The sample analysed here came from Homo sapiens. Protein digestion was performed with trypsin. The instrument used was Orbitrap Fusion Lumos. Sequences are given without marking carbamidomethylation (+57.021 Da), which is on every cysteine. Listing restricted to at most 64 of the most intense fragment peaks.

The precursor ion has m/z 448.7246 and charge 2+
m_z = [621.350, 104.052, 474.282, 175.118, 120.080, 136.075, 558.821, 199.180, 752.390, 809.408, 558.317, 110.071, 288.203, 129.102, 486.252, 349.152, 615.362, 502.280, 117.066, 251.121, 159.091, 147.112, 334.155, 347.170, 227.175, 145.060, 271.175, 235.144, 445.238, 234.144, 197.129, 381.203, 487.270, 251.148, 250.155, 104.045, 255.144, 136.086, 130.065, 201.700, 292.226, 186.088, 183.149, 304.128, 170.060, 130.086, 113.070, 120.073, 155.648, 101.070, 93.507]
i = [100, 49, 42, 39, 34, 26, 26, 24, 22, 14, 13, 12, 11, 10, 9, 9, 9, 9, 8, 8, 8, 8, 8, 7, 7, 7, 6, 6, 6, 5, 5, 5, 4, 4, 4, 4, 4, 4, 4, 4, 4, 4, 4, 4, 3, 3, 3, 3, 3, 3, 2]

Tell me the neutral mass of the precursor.
Neutral mass = 2 × (m/z − 1.00728) = 895.435 Da.

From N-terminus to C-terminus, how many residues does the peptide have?
It has 7 residues.

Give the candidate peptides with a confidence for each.
  SGMFWLR - almost certain, 99%

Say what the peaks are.
104.052 -> imm(M); 117.066 -> a2; 120.080 -> imm(F); 145.060 -> b2; 159.091 -> imm(W); 175.118 -> y1; 271.175 -> y2-NH3; 288.203 -> y2; 334.155 -> int. FW; 474.282 -> y3; 621.350 -> y4; 752.390 -> y5; 809.408 -> y6

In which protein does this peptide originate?
Cytochrome b-c1 complex subunit 1, mitochondrial (UQCRC1, P31930), residues 473 to 479.

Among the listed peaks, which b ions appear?
b2.

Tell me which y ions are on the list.
y1, y2, y3, y4, y5 and y6.

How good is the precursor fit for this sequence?
The m/z should be 448.7260 in theory, so the error is -3.1 ppm.